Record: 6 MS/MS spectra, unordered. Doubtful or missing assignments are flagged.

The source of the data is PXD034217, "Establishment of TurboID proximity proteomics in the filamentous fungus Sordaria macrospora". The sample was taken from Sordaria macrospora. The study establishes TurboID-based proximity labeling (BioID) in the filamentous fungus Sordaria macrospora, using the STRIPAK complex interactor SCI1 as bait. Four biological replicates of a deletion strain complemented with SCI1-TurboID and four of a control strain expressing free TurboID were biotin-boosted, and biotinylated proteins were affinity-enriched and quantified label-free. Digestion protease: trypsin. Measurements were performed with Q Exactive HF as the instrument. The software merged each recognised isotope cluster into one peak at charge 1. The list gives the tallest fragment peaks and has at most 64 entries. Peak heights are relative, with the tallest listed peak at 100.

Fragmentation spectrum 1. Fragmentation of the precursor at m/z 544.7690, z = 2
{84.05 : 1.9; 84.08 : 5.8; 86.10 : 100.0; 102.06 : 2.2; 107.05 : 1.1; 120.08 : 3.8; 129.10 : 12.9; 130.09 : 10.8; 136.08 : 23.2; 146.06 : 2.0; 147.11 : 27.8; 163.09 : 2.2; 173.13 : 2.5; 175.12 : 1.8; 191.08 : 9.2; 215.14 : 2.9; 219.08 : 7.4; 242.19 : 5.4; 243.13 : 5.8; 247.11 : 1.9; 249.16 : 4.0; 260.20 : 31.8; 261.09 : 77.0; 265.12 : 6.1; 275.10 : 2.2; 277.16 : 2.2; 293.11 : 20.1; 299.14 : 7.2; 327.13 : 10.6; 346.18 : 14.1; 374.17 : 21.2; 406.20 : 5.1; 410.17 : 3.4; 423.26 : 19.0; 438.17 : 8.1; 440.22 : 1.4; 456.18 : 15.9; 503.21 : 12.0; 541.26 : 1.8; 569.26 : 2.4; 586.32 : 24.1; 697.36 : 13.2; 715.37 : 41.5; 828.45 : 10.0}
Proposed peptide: EMLEDPNLK
Reliability: very strong, 98%
Chemical formula: C46H77N11O17S
Peak labels:
{84.05 : 1.9 <imm(E-H2O)>; 84.08 : 5.8 <imm(K-NH3)>; 86.10 : 100.0 <imm(L/I)>; 102.06 : 2.2 <a(1)>; 107.05 : 1.1 <?>; 120.08 : 3.8 <?>; 129.10 : 12.9 <y(1)-H2O>; 130.09 : 10.8 <y(1)-NH3>; 136.08 : 23.2 <?>; 146.06 : 2.0 <?>; 147.11 : 27.8 <y(1)>; 163.09 : 2.2 <?>; 173.13 : 2.5 <?>; 175.12 : 1.8 <?>; 191.08 : 9.2 <?>; 215.14 : 2.9 <internal LE-CO>; 219.08 : 7.4 <?>; 242.19 : 5.4 <y(2)-H2O>; 243.13 : 5.8 <internal LE>; 247.11 : 1.9 <?>; 249.16 : 4.0 <?>; 260.20 : 31.8 <y(2)>; 261.09 : 77.0 <b(2)>; 265.12 : 6.1 <?>; 275.10 : 2.2 <?>; 277.16 : 2.2 <?>; 293.11 : 20.1 <?>; 299.14 : 7.2 <?>; 327.13 : 10.6 <?>; 346.18 : 14.1 <a(3)>; 374.17 : 21.2 <b(3)>; 406.20 : 5.1 <?>; 410.17 : 3.4 <?>; 423.26 : 19.0 <?>; 438.17 : 8.1 <?>; 440.22 : 1.4 <internal DPNL>; 456.18 : 15.9 <?>; 503.21 : 12.0 <b(4)>; 541.26 : 1.8 <?>; 569.26 : 2.4 <?>; 586.32 : 24.1 <y(5)>; 697.36 : 13.2 <y(6)-H2O>; 715.37 : 41.5 <y(6)>; 828.45 : 10.0 <y(7)>}

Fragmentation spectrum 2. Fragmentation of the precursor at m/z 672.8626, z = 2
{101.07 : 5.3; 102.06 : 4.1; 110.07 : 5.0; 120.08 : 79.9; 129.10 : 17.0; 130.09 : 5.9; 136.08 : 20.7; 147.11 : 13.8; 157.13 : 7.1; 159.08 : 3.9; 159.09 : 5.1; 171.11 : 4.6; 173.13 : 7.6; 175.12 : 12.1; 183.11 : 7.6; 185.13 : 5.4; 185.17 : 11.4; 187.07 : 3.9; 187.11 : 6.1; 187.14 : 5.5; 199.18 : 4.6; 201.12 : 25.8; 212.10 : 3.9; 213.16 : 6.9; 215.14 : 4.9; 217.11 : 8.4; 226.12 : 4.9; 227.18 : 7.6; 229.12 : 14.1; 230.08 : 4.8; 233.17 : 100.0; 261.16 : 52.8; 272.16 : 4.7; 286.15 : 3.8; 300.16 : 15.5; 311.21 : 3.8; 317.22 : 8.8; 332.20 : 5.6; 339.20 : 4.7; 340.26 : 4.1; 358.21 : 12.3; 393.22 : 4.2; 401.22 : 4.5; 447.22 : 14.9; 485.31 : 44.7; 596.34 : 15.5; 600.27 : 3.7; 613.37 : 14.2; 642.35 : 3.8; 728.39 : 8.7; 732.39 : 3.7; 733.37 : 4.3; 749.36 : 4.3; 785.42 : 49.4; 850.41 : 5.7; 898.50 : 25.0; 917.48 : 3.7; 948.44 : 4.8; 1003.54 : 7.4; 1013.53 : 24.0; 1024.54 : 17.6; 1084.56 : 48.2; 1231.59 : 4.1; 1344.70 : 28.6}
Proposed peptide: FLADLGDQPAGLK
Reliability: very strong, 99%
Chemical formula: C61H97N15O19
Protein match: hydroxyacid-oxoacid transhydrogenase (SMACR_00662, A0A8S8ZY61)
Organism: Sordaria macrospora
Peak labels:
{101.07 : 5.3 <imm(Q)>; 102.06 : 4.1 <?>; 110.07 : 5.0 <?>; 120.08 : 79.9 <imm(F)>; 129.10 : 17.0 <y(1)-H2O>; 130.09 : 5.9 <y(1)-NH3>; 136.08 : 20.7 <?>; 147.11 : 13.8 <y(1)>; 157.13 : 7.1 <internal LA-CO>; 159.08 : 3.9 <internal AD-CO>; 159.09 : 5.1 <?>; 171.11 : 4.6 <internal LG>; 173.13 : 7.6 <?>; 175.12 : 12.1 <?>; 183.11 : 7.6 <?>; 185.13 : 5.4 <internal LA>; 185.17 : 11.4 <?>; 187.07 : 3.9 <internal AD>; 187.11 : 6.1 <?>; 187.14 : 5.5 <?>; 199.18 : 4.6 <?>; 201.12 : 25.8 <internal DL-CO>; 212.10 : 3.9 <?>; 213.16 : 6.9 <?>; 215.14 : 4.9 <?>; 217.11 : 8.4 <?>; 226.12 : 4.9 <internal QP>; 227.18 : 7.6 <?>; 229.12 : 14.1 <internal DL>; 230.08 : 4.8 <?>; 233.17 : 100.0 <a(2)>; 261.16 : 52.8 <b(2)>; 272.16 : 4.7 <?>; 286.15 : 3.8 <?>; 300.16 : 15.5 <internal LAD>; 311.21 : 3.8 <?>; 317.22 : 8.8 <y(3)>; 332.20 : 5.6 <b(3)>; 339.20 : 4.7 <internal PAGL>; 340.26 : 4.1 <?>; 358.21 : 12.3 <?>; 393.22 : 4.2 <y(8)++>; 401.22 : 4.5 <?>; 447.22 : 14.9 <b(4)>; 485.31 : 44.7 <y(5)>; 596.34 : 15.5 <y(6)-NH3>; 600.27 : 3.7 <?>; 613.37 : 14.2 <y(6)>; 642.35 : 3.8 <?>; 728.39 : 8.7 <y(7)>; 732.39 : 3.7 <?>; 733.37 : 4.3 <?>; 749.36 : 4.3 <?>; 785.42 : 49.4 <y(8)>; 850.41 : 5.7 <?>; 898.50 : 25.0 <y(9)>; 917.48 : 3.7 <?>; 948.44 : 4.8 <?>; 1003.54 : 7.4 <?>; 1013.53 : 24.0 <y(10)>; 1024.54 : 17.6 <?>; 1084.56 : 48.2 <y(11)>; 1231.59 : 4.1 <?>; 1344.70 : 28.6 <?>}

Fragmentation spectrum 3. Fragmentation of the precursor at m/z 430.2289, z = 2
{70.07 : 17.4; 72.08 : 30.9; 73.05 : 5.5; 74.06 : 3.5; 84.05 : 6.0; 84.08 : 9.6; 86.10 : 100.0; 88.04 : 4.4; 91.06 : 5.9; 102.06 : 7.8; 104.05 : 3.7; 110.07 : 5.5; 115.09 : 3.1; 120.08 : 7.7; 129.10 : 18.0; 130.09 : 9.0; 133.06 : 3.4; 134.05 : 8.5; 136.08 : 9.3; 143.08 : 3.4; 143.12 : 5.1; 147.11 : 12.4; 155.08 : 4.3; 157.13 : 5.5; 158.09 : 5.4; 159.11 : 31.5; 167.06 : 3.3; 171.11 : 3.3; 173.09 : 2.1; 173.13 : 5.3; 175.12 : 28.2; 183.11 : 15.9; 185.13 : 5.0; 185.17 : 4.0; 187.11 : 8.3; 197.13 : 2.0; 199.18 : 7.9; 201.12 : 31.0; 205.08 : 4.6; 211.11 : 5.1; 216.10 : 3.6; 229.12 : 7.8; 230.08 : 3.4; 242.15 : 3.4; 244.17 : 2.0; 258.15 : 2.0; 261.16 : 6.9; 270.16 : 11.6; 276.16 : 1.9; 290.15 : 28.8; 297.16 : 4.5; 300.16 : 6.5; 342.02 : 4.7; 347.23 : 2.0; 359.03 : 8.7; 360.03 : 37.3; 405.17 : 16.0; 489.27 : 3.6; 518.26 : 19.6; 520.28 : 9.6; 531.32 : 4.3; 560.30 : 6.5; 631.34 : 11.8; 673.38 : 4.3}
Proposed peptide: EVILDDR
Reliability: very strong, 98%
Chemical formula: C36H62N10O14
Protein match: Nitrite reductase [NAD(P)H] (SMACR_03842, A0A8S9A529)
Organism: Sordaria macrospora
Peak labels:
{70.07 : 17.4 <?>; 72.08 : 30.9 <imm(V)>; 73.05 : 5.5 <?>; 74.06 : 3.5 <?>; 84.05 : 6.0 <imm(E-H2O)>; 84.08 : 9.6 <?>; 86.10 : 100.0 <imm(L/I)>; 88.04 : 4.4 <imm(D)>; 91.06 : 5.9 <?>; 102.06 : 7.8 <a(1)>; 104.05 : 3.7 <?>; 110.07 : 5.5 <?>; 115.09 : 3.1 <?>; 120.08 : 7.7 <?>; 129.10 : 18.0 <?>; 130.09 : 9.0 <?>; 133.06 : 3.4 <?>; 134.05 : 8.5 <?>; 136.08 : 9.3 <?>; 143.08 : 3.4 <?>; 143.12 : 5.1 <?>; 147.11 : 12.4 <?>; 155.08 : 4.3 <?>; 157.13 : 5.5 <?>; 158.09 : 5.4 <y(1)-NH3>; 159.11 : 31.5 <?>; 167.06 : 3.3 <?>; 171.11 : 3.3 <?>; 173.09 : 2.1 <?>; 173.13 : 5.3 <?>; 175.12 : 28.2 <y(1)>; 183.11 : 15.9 <?>; 185.13 : 5.0 <?>; 185.17 : 4.0 <?>; 187.11 : 8.3 <?>; 197.13 : 2.0 <?>; 199.18 : 7.9 <?>; 201.12 : 31.0 <a(2)>; 205.08 : 4.6 <?>; 211.11 : 5.1 <b(2)-H2O>; 216.10 : 3.6 <?>; 229.12 : 7.8 <b(2)>; 230.08 : 3.4 <?>; 242.15 : 3.4 <?>; 244.17 : 2.0 <?>; 258.15 : 2.0 <?>; 261.16 : 6.9 <?>; 270.16 : 11.6 <?>; 276.16 : 1.9 <?>; 290.15 : 28.8 <y(2)>; 297.16 : 4.5 <?>; 300.16 : 6.5 <?>; 342.02 : 4.7 <?>; 347.23 : 2.0 <?>; 359.03 : 8.7 <?>; 360.03 : 37.3 <?>; 405.17 : 16.0 <y(3)>; 489.27 : 3.6 <?>; 518.26 : 19.6 <y(4)>; 520.28 : 9.6 <?>; 531.32 : 4.3 <?>; 560.30 : 6.5 <?>; 631.34 : 11.8 <y(5)>; 673.38 : 4.3 <?>}

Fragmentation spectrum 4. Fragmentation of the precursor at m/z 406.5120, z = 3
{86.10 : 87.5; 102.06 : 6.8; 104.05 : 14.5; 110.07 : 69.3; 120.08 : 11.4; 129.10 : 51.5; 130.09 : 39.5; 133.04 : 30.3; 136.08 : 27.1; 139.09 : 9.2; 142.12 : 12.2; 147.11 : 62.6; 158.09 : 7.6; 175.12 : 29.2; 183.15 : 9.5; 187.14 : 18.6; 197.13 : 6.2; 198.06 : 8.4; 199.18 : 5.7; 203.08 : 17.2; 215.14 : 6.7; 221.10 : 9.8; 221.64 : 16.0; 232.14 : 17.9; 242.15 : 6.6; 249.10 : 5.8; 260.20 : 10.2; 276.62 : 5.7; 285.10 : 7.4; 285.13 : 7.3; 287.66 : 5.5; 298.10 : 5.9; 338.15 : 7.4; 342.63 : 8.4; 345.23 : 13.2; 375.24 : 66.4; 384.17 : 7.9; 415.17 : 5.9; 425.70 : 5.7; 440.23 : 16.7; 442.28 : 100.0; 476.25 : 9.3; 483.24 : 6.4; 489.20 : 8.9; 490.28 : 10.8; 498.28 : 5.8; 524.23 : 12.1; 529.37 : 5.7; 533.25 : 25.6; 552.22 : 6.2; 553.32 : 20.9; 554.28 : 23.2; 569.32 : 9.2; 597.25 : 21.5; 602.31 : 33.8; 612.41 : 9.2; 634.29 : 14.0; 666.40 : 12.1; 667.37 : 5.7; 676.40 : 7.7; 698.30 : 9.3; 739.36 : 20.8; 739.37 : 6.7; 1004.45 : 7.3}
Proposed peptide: M[+15.9949]MAEHC[+57.0215]PLGR
Reliability: moderate, 65%
Not ruled out: MM[+15.9949]AEHC[+57.0215]PLGR (very weak, 35%)
Positional isomers that this scan does not fully resolve.
Peak labels (first sequence):
{86.10 : 87.5 <imm(L/I)>; 102.06 : 6.8 <imm(E)>; 104.05 : 14.5 <imm(M)>; 110.07 : 69.3 <imm(H)>; 120.08 : 11.4 <?>; 129.10 : 51.5 <?>; 130.09 : 39.5 <?>; 133.04 : 30.3 <imm(C(cam))>; 136.08 : 27.1 <?>; 139.09 : 9.2 <?>; 142.12 : 12.2 <?>; 147.11 : 62.6 <?>; 158.09 : 7.6 <y(1)-NH3>; 175.12 : 29.2 <y(1)>; 183.15 : 9.5 <?>; 187.14 : 18.6 <?>; 197.13 : 6.2 <?>; 198.06 : 8.4 <?>; 199.18 : 5.7 <?>; 203.08 : 17.2 <?>; 215.14 : 6.7 <?>; 221.10 : 9.8 <?>; 221.64 : 16.0 <y(4)++>; 232.14 : 17.9 <y(2)>; 242.15 : 6.6 <?>; 249.10 : 5.8 <?>; 260.20 : 10.2 <?>; 276.62 : 5.7 <?>; 285.10 : 7.4 <?>; 285.13 : 7.3 <?>; 287.66 : 5.5 <?>; 298.10 : 5.9 <?>; 338.15 : 7.4 <internal AEH>; 342.63 : 8.4 <?>; 345.23 : 13.2 <y(3)>; 375.24 : 66.4 <?>; 384.17 : 7.9 <?>; 415.17 : 5.9 <b(4)-CH4SO>; 425.70 : 5.7 <y(7)-H2O++>; 440.23 : 16.7 <?>; 442.28 : 100.0 <y(4)>; 476.25 : 9.3 <?>; 483.24 : 6.4 <?>; 489.20 : 8.9 <?>; 490.28 : 10.8 <?>; 498.28 : 5.8 <?>; 524.23 : 12.1 <?>; 529.37 : 5.7 <?>; 533.25 : 25.6 <?>; 552.22 : 6.2 <b(5)-CH4SO>; 553.32 : 20.9 <?>; 554.28 : 23.2 <?>; 569.32 : 9.2 <?>; 597.25 : 21.5 <?>; 602.31 : 33.8 <y(5)>; 612.41 : 9.2 <?>; 634.29 : 14.0 <?>; 666.40 : 12.1 <?>; 667.37 : 5.7 <?>; 676.40 : 7.7 <?>; 698.30 : 9.3 <?>; 739.36 : 20.8 <?>; 739.37 : 6.7 <y(6)>; 1004.45 : 7.3 <?>}

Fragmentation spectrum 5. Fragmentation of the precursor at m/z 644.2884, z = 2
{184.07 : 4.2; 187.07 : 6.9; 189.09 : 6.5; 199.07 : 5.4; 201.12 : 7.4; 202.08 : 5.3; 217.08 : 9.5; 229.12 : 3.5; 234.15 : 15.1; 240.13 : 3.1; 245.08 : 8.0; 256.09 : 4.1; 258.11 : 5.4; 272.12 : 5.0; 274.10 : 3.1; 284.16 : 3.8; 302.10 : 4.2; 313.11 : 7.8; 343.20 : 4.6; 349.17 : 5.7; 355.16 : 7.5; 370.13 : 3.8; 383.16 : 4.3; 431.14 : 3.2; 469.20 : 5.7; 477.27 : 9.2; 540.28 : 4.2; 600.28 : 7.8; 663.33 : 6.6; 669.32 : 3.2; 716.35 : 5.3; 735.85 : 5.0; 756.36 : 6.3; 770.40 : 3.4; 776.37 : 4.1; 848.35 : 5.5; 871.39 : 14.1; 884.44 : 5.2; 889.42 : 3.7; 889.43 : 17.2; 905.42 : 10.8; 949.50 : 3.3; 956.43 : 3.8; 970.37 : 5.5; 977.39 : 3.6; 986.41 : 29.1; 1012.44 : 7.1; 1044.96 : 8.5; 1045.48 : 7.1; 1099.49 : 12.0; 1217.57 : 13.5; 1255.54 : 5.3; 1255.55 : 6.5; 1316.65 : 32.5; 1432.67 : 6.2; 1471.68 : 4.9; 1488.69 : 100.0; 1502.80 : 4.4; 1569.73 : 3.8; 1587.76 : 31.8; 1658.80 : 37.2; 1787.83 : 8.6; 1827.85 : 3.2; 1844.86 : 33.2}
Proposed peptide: TSLDDSEYTTR
Reliability: strong, 90%
Chemical formula: C52H82N14O24
Protein match: S-adenosylmethionine-dependent methyltransferase-like protein (SMACR_01917, A0A8S8ZDW9)
Organism: Sordaria macrospora
Peak labels:
{184.07 : 4.2 <?>; 187.07 : 6.9 <?>; 189.09 : 6.5 <b(2)>; 199.07 : 5.4 <?>; 201.12 : 7.4 <?>; 202.08 : 5.3 <?>; 217.08 : 9.5 <?>; 229.12 : 3.5 <?>; 234.15 : 15.1 <?>; 240.13 : 3.1 <?>; 245.08 : 8.0 <?>; 256.09 : 4.1 <?>; 258.11 : 5.4 <?>; 272.12 : 5.0 <?>; 274.10 : 3.1 <?>; 284.16 : 3.8 <b(3)-H2O>; 302.10 : 4.2 <?>; 313.11 : 7.8 <?>; 343.20 : 4.6 <?>; 349.17 : 5.7 <?>; 355.16 : 7.5 <?>; 370.13 : 3.8 <?>; 383.16 : 4.3 <?>; 431.14 : 3.2 <?>; 469.20 : 5.7 <?>; 477.27 : 9.2 <?>; 540.28 : 4.2 <y(4)>; 600.28 : 7.8 <?>; 663.33 : 6.6 <?>; 669.32 : 3.2 <y(5)>; 716.35 : 5.3 <?>; 735.85 : 5.0 <?>; 756.36 : 6.3 <y(6)>; 770.40 : 3.4 <?>; 776.37 : 4.1 <?>; 848.35 : 5.5 <?>; 871.39 : 14.1 <y(7)>; 884.44 : 5.2 <?>; 889.42 : 3.7 <?>; 889.43 : 17.2 <?>; 905.42 : 10.8 <?>; 949.50 : 3.3 <?>; 956.43 : 3.8 <?>; 970.37 : 5.5 <?>; 977.39 : 3.6 <?>; 986.41 : 29.1 <y(8)>; 1012.44 : 7.1 <?>; 1044.96 : 8.5 <?>; 1045.48 : 7.1 <?>; 1099.49 : 12.0 <y(9)>; 1217.57 : 13.5 <?>; 1255.54 : 5.3 <?>; 1255.55 : 6.5 <?>; 1316.65 : 32.5 <?>; 1432.67 : 6.2 <?>; 1471.68 : 4.9 <?>; 1488.69 : 100.0 <?>; 1502.80 : 4.4 <?>; 1569.73 : 3.8 <?>; 1587.76 : 31.8 <?>; 1658.80 : 37.2 <?>; 1787.83 : 8.6 <?>; 1827.85 : 3.2 <?>; 1844.86 : 33.2 <?>}

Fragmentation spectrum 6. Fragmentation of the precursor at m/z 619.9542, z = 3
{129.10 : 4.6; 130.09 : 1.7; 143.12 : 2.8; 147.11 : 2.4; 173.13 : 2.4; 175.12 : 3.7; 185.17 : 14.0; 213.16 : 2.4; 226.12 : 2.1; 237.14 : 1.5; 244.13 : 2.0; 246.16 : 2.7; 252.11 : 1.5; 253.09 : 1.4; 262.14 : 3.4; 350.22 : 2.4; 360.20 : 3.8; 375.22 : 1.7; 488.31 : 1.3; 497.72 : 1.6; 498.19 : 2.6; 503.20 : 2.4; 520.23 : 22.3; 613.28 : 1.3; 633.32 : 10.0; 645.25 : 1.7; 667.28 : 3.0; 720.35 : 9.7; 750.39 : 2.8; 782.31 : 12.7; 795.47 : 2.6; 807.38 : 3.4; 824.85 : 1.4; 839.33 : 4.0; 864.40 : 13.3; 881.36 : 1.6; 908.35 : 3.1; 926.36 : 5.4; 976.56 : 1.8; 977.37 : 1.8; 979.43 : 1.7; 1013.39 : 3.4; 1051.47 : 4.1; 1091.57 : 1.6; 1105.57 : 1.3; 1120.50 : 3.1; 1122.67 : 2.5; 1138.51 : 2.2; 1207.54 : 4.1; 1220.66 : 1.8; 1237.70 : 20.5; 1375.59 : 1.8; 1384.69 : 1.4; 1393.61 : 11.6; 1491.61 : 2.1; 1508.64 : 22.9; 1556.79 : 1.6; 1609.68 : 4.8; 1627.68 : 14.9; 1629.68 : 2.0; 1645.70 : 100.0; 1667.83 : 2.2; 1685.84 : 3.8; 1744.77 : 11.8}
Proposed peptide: LVHDREEDGSSIC[+57.0215]NAR
Reliability: very strong, 99%
Chemical formula: C73H120N26O29S
Protein match: MOB2 protein (SMACR_04592, A0A8S9A766)
Organism: Sordaria macrospora
Peak labels:
{129.10 : 4.6 <?>; 130.09 : 1.7 <?>; 143.12 : 2.8 <?>; 147.11 : 2.4 <?>; 173.13 : 2.4 <?>; 175.12 : 3.7 <y(1)>; 185.17 : 14.0 <a(2)>; 213.16 : 2.4 <b(2)>; 226.12 : 2.1 <?>; 237.14 : 1.5 <internal VH>; 244.13 : 2.0 <?>; 246.16 : 2.7 <y(2)>; 252.11 : 1.5 <?>; 253.09 : 1.4 <internal HD>; 262.14 : 3.4 <?>; 350.22 : 2.4 <b(3)>; 360.20 : 3.8 <y(3)>; 375.22 : 1.7 <?>; 488.31 : 1.3 <?>; 497.72 : 1.6 <?>; 498.19 : 2.6 <?>; 503.20 : 2.4 <y(4)-NH3>; 520.23 : 22.3 <y(4)>; 613.28 : 1.3 <b(11)++>; 633.32 : 10.0 <y(5)>; 645.25 : 1.7 <?>; 667.28 : 3.0 <?>; 720.35 : 9.7 <y(6)>; 750.39 : 2.8 <b(6)>; 782.31 : 12.7 <?>; 795.47 : 2.6 <?>; 807.38 : 3.4 <y(7)>; 824.85 : 1.4 <?>; 839.33 : 4.0 <?>; 864.40 : 13.3 <y(8)>; 881.36 : 1.6 <?>; 908.35 : 3.1 <?>; 926.36 : 5.4 <?>; 976.56 : 1.8 <?>; 977.37 : 1.8 <?>; 979.43 : 1.7 <y(9)>; 1013.39 : 3.4 <?>; 1051.47 : 4.1 <b(9)>; 1091.57 : 1.6 <?>; 1105.57 : 1.3 <?>; 1120.50 : 3.1 <b(10)-H2O>; 1122.67 : 2.5 <?>; 1138.51 : 2.2 <b(10)>; 1207.54 : 4.1 <b(11)-H2O>; 1220.66 : 1.8 <?>; 1237.70 : 20.5 <?>; 1375.59 : 1.8 <?>; 1384.69 : 1.4 <?>; 1393.61 : 11.6 <y(12)>; 1491.61 : 2.1 <y(13)-NH3>; 1508.64 : 22.9 <y(13)>; 1556.79 : 1.6 <?>; 1609.68 : 4.8 <?>; 1627.68 : 14.9 <y(14)-H2O>; 1629.68 : 2.0 <?>; 1645.70 : 100.0 <y(14)>; 1667.83 : 2.2 <?>; 1685.84 : 3.8 <?>; 1744.77 : 11.8 <y(15)>}